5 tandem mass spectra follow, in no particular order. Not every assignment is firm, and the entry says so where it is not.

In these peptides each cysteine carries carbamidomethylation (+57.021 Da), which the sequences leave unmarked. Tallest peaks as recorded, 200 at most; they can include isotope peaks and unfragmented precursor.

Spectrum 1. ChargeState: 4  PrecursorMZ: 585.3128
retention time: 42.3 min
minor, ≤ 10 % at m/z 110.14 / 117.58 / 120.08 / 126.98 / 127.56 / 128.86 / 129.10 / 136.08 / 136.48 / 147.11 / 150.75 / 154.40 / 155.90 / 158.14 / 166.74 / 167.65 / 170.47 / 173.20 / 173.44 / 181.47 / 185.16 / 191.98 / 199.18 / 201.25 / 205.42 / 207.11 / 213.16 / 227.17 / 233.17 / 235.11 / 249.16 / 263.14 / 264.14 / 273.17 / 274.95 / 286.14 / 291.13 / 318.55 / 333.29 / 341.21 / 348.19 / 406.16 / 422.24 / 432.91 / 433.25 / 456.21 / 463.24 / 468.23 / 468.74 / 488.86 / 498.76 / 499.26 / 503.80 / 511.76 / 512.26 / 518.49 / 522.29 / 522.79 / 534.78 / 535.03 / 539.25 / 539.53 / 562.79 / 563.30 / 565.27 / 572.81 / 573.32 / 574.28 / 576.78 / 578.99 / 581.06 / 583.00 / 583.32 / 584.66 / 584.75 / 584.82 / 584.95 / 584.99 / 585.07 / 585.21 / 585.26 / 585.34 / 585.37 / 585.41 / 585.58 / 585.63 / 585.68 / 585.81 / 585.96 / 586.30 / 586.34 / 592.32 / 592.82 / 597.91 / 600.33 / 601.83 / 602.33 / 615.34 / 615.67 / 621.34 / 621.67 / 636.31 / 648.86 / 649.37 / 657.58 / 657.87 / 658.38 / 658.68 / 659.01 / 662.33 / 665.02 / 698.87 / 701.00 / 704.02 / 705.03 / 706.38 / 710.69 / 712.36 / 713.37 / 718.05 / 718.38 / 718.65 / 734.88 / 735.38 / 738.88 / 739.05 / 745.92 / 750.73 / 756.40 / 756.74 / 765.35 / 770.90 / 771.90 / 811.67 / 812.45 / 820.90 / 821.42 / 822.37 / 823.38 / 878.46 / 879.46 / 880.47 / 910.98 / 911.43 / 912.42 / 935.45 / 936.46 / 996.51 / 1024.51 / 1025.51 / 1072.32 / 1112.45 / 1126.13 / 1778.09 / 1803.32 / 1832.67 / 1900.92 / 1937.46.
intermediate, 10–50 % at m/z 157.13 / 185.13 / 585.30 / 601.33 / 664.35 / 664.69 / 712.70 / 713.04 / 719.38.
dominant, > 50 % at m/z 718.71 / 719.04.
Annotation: 422.24 y7²⁺, 522.29 y9²⁺, 572.81 y10²⁺, 601.33 y11²⁺, 657.87 y12²⁺, 583.00 y15³⁺, 621.34 y16³⁺, 664.35 y17³⁺, 718.71 y18³⁺, 756.40 y19³⁺, 185.13 b2, 348.19 b3, 911.43 b7, 1024.51 b8, 592.32 y11-H2O²⁺, 648.86 y12-H2O²⁺, 157.13 a2, 996.51 a8, 581.06 parent-NH3⁴⁺, 199.18 int(LL-CO), 227.17 int(LL), 136.08 Imm-Y, 158.14 a2 13C, 573.32 y10²⁺ 13C, 592.82 y11-H2O²⁺ 13C, 601.83 y11²⁺ 13C, 602.33 y11²⁺ 13C2, 621.67 y16³⁺ 13C, 649.37 y12-H2O²⁺ 13C, 658.38 y12²⁺ 13C, 664.69 y17³⁺ 13C, 665.02 y17³⁺ 13C2, 719.04 y18³⁺ 13C, 719.38 y18³⁺ 13C2, 912.42 b7 13C, 1025.51 b8 13C
Ranked matches:
  ALYEDRYLLGTSLARPCIAR (99%)
Calculated monoisotopic mass: 2337.2263 Da
Precursor error: -1.8 ppm
Backbone bonds with an ion: 11 of 19
Organism: Homo sapiens

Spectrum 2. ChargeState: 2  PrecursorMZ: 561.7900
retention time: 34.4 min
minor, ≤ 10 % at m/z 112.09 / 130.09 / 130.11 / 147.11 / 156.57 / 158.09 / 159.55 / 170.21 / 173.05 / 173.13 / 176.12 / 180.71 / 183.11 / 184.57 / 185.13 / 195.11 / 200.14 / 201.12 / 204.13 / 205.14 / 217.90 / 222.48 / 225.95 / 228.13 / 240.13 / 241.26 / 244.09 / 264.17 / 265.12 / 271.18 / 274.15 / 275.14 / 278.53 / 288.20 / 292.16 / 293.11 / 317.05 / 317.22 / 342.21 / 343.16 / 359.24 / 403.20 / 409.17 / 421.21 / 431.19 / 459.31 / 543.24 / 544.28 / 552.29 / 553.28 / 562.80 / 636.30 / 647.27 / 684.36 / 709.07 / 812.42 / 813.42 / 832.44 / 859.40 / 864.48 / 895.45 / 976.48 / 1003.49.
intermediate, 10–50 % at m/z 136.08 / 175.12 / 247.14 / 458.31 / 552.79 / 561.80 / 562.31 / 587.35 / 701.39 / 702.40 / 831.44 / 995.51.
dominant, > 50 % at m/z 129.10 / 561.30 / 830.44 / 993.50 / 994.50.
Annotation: 175.12 y1, 288.20 y2, 359.24 y3, 458.31 y4, 587.35 y5, 701.39 y6, 830.44 y7, 993.50 y8, 292.16 b2, 421.21 b3, 158.09 y1-NH3, 271.18 y2-NH3, 342.21 y3-NH3, 812.42 y7-H2O, 813.42 y7-NH3, 976.48 y8-NH3, 274.15 b2-H2O, 275.14 b2-NH3, 403.20 b3-H2O, 647.27 b5-NH3, 264.17 a2, 552.29 parent-H2O²⁺, 552.79 parent-NH3²⁺, 561.30 parent²⁺, 185.13 int(AL), 244.09 int(EN), 265.12 int(YE-CO), 293.11 int(YE), 343.16 int(NEV), 112.09 Imm-R-NH3, 136.08 Imm-Y, 176.12 y1 13C, 459.31 y4 13C, 561.80 parent²⁺ 13C, 562.31 parent²⁺ 13C2, 562.80 parent²⁺ 13C3, 702.40 y6 13C, 831.44 y7 13C, 832.44 y7 13C2, 994.50 y8 13C, 995.51 y8 13C2
Ranked matches:
  KYENEVALR at M+1 (90%)
Calculated monoisotopic mass: 1120.5877 Da
Backbone bonds with an ion: 8 of 8
Organism: Homo sapiens

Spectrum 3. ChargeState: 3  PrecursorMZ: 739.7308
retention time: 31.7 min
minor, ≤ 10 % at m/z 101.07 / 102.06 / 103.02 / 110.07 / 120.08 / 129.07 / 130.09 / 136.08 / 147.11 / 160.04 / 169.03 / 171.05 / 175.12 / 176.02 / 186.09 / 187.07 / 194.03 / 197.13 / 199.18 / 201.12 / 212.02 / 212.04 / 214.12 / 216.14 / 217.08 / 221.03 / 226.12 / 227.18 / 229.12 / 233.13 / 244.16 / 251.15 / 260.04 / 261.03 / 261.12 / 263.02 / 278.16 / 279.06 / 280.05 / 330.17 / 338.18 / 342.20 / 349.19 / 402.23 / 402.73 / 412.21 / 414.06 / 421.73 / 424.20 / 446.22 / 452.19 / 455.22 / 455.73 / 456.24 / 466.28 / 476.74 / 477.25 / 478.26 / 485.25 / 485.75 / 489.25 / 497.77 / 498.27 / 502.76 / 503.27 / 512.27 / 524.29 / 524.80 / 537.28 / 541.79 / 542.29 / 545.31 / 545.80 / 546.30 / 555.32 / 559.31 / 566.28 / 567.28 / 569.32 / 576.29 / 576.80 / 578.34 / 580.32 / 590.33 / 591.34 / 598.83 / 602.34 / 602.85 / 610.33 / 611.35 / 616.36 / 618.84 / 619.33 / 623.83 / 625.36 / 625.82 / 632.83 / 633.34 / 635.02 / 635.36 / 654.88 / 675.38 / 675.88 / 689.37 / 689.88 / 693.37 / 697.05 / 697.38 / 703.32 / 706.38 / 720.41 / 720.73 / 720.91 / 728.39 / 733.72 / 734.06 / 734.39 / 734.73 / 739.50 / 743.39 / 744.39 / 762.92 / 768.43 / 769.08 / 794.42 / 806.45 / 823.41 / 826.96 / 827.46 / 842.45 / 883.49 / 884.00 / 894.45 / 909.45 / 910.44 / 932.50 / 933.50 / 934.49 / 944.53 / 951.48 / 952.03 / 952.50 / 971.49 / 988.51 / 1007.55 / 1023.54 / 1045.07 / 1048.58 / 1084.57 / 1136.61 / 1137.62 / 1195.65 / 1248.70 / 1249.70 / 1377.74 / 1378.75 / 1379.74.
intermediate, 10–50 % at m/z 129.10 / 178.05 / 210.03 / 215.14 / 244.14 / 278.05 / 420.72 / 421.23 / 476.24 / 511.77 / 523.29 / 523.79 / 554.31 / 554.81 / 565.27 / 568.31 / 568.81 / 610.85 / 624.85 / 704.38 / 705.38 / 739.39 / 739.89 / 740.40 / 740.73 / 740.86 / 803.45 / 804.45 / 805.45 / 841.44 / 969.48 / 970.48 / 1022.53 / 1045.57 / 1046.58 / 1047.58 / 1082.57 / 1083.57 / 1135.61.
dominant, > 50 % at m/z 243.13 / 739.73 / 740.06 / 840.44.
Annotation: 175.12 y1, 338.18 y2, 466.28 y3, 580.32 y4, 743.39 y5, 840.44 y6, 420.72 y6²⁺, 969.48 y7, 485.25 y7²⁺, 1082.57 y8, 541.79 y8²⁺, 1195.65 y9, 762.92 y12²⁺, 826.96 y13²⁺, 883.49 y14²⁺, 952.03 y15²⁺, 1045.07 y17²⁺, 697.05 y17³⁺, 720.73 y18³⁺, 129.07 b2, 186.09 b3, 452.19 b5, 565.27 b6, 693.37 b7, 794.42 b8, 909.45 b9, 1022.53 b10, 511.77 b10²⁺, 1135.61 b11, 568.31 b11²⁺, 1248.70 b12, 624.85 b12²⁺, 1377.74 b13, 689.37 b13²⁺, 823.41 y6-NH3, 412.21 y6-NH3²⁺, 476.24 y7-H2O²⁺, 1007.55 y16-H2O²⁺, 446.22 b9-H2O²⁺, 502.76 b10-H2O²⁺, 559.31 b11-H2O²⁺, 101.07 a2, 424.20 a5, 537.28 a6, 733.72 parent-H2O³⁺, 739.73 parent³⁺, 187.07 int(GE), 199.18 int(LL-CO), 201.12 int(DL-CO), 215.14 int(LE-CO), 217.08 int(TD), 227.18 int(LL), 229.12 int(DL), 233.13 int(PY-CO), 243.13 int(LE), 251.15 int(HL), 261.12 int(PY), 330.17 int(TDL), 342.20 int(DLL), 102.06 Imm-E, 110.07 Imm-H, 136.08 Imm-Y, 216.14 int(LE-CO) 13C, 244.14 int(LE) 13C, 421.23 y6²⁺ 13C, 421.73 y6²⁺ 13C2, 476.74 y7-H2O²⁺ 13C, 485.75 y7²⁺ 13C, 503.27 b10-H2O²⁺ 13C, 512.27 b10²⁺ 13C, 542.29 y8²⁺ 13C, 566.28 b6 13C, 568.81 b11²⁺ 13C, 625.36 b12²⁺ 13C, 689.88 b13²⁺ 13C, 697.38 y17³⁺ 13C, 734.06 parent-H2O³⁺ 13C, 740.06 parent³⁺ 13C, 740.40 parent³⁺ 13C2, 740.73 parent³⁺ 13C3, 744.39 y5 13C, 827.46 y13²⁺ 13C, 841.44 y6 13C, 842.45 y6 13C2, 884.00 y14²⁺ 13C, 910.44 b9 13C, 970.48 y7 13C, 971.49 y7 13C2, 1023.54 b10 13C, 1083.57 y8 13C, 1084.57 y8 13C2, 1136.61 b11 13C, 1137.62 b11 13C2, 1249.70 b12 13C, 1378.75 b13 13C
Ranked matches:
  GAGEHLKTDLLLEPYNKYR (99%)
Calculated monoisotopic mass: 2216.1590 Da
Precursor error: +5.2 ppm
Backbone bonds with an ion: 18 of 18
Organism: Homo sapiens

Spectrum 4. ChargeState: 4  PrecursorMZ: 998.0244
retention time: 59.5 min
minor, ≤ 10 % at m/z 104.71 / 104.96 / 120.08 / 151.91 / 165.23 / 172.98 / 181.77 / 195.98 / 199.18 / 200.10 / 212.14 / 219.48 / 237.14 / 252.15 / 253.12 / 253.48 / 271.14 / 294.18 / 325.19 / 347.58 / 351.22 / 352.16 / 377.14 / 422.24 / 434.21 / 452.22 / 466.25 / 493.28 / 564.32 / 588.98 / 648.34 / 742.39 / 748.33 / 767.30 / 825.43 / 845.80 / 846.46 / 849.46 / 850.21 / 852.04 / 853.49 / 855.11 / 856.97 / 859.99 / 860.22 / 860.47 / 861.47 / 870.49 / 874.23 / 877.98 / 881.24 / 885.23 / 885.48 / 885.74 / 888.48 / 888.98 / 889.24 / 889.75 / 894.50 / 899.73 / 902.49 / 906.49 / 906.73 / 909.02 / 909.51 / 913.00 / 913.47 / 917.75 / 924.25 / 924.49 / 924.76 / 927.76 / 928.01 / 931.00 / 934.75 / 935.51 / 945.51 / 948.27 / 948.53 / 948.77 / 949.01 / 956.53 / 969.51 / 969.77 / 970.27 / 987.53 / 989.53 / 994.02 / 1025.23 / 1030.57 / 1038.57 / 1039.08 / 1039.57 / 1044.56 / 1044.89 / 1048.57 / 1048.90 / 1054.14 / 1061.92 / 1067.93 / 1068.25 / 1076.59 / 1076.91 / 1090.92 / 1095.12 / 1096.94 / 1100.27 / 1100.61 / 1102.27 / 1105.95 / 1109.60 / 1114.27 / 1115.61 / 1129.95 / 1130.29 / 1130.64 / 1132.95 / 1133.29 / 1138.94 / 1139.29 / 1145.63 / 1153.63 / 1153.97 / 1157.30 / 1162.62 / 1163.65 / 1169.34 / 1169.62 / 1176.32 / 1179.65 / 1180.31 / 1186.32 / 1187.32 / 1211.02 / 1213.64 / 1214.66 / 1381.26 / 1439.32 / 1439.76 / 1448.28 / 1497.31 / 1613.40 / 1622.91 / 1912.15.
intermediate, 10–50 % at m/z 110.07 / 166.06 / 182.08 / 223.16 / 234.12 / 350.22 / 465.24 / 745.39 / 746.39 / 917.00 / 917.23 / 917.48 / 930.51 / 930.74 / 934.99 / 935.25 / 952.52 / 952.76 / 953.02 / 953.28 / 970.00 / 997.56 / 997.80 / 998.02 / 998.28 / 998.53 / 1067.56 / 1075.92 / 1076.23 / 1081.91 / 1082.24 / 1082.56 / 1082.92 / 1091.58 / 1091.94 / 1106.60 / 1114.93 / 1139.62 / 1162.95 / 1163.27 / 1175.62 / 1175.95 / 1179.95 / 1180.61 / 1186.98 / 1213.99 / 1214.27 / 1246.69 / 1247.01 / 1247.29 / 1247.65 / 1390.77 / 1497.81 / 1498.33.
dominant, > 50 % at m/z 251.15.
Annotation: 182.08 y1, 253.12 y2, 452.22 y4, 648.34 y6, 745.39 y7, 1061.92 y28³⁺, 1213.64 y32³⁺, 969.51 y34⁴⁺, 251.15 b2, 350.22 b3, 465.24 b4, 909.02 b16²⁺, 1038.57 b18²⁺, 1095.12 b19²⁺, 1130.64 b20²⁺, 913.47 b24³⁺, 1081.91 b28³⁺, 1114.27 b29³⁺, 1179.65 b31³⁺, 434.21 y4-H2O, 223.16 a2, 271.14 int(GNV), 294.18 int(PPV), 325.19 int(PVQ), 352.16 int(HVD), 422.24 int(PPVQ), 493.28 int(PPVQA), 564.32 int(PPVQAA), 110.07 Imm-H, 120.08 Imm-F, 252.15 b2 13C, 351.22 b3 13C, 466.25 b4 13C, 746.39 y7 13C, 969.77 y34⁴⁺ 13C, 1039.08 b18²⁺ 13C, 1039.57 b18²⁺ 13C2
Ranked matches:
  LHVDPENFRLLGNVLVCVLAHHFGKEFTPPVQAAY at M+1 (90%)
Calculated monoisotopic mass: 3987.0618 Da
Backbone bonds with an ion: 15 of 34
Organism: Homo sapiens

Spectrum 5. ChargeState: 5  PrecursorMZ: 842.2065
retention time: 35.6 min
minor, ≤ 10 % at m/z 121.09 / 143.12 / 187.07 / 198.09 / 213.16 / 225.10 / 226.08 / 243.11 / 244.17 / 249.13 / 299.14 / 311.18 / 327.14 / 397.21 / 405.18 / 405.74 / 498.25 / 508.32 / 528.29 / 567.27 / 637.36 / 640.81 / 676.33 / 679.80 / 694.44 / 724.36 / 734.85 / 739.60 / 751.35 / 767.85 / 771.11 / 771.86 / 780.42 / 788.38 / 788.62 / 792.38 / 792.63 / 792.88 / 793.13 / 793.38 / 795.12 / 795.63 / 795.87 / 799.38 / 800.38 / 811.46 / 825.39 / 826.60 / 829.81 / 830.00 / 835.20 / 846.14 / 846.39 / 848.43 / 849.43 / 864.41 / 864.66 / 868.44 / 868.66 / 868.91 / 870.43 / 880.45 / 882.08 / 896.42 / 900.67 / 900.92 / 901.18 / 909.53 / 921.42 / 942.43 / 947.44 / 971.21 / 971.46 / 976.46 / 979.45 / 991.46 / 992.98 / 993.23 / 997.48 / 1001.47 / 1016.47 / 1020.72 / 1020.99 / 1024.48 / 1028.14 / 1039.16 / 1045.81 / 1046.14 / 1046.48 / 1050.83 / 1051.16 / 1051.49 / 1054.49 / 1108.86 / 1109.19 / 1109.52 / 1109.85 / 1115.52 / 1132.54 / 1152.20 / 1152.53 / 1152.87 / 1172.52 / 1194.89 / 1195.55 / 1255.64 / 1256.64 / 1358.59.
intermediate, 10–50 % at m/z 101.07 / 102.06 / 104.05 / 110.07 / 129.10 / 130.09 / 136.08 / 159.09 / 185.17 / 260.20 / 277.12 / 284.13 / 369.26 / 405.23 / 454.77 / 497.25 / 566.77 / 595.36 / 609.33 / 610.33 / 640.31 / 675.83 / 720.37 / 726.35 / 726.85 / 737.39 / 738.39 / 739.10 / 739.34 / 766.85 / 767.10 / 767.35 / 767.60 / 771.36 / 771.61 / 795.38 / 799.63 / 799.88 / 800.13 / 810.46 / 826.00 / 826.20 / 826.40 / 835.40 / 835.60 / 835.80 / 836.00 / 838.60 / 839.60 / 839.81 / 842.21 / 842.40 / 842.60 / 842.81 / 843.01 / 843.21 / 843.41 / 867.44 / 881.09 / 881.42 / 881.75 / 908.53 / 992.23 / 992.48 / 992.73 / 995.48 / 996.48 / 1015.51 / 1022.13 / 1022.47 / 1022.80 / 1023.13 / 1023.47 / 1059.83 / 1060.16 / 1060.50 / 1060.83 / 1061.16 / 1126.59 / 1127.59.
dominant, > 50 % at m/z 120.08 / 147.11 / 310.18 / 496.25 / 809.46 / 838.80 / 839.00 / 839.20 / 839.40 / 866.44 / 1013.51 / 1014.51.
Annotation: 147.11 y1, 310.18 y2, 496.25 y4, 609.33 y5, 737.39 y6, 866.44 y7, 1013.51 y8, 1126.59 y9, 1255.64 y10, 870.43 y21³⁺, 1256.64 b31³⁺, 129.10 y1-H2O, 130.09 y1-NH3, 720.37 y6-NH3, 848.43 y7-H2O, 405.18 int(FEQ), 694.44 int(PQNLIK), 101.07 Imm-Q, 102.06 Imm-E, 120.08 Imm-F, 136.08 Imm-Y, 121.09 Imm-F 13C, 311.18 y2 13C, 497.25 y4 13C, 498.25 y4 13C2, 610.33 y5 13C, 738.39 y6 13C, 849.43 y7-H2O 13C, 867.44 y7 13C, 868.44 y7 13C2, 1014.51 y8 13C, 1015.51 y8 13C2, 1127.59 y9 13C
Ranked matches:
  CYAKVFDEFKPLVEEPQNLIKQNCELFEQLGEYK at M+1 (25%)
  CYAKVFDEFKPLVEEPQN[Deamidated]LIKQNCELFEQLGEYK (10%)
  CYAKVFDEFKPLVEEPQNLIKQN[Deamidated]CELFEQLGEYK (10%)
  CYAKVFDEFKPLVEEPQNLIKQ[Deamidated]NCELFEQLGEYK (5%)

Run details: The sample was taken from Homo sapiens. The spectra were recorded with HCD fragmentation.